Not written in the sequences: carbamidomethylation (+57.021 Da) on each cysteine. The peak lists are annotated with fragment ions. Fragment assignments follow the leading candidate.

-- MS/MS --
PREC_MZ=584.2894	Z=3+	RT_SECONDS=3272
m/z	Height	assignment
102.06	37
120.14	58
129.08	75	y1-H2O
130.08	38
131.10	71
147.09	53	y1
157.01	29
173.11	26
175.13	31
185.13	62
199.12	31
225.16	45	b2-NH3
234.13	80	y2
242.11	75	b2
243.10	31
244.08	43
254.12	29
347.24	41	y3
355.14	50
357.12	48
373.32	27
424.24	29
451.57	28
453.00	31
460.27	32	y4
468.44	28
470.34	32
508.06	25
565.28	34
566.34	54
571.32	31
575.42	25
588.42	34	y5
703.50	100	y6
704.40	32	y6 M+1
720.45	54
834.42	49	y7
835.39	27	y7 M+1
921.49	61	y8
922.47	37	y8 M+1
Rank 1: LQPSSTSESMDQLLSK, 99%
Error: +0.5 ppm; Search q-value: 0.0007; Protein: Ataxin-2 (Atxn2, O70305); Position in protein: 775-790; Residues the ladder does not order: L1-Q2, P3-E8

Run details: Material from Mus musculus was analysed. Enzyme: trypsin. The fragment scans are low resolution (about ±0.5 m/z).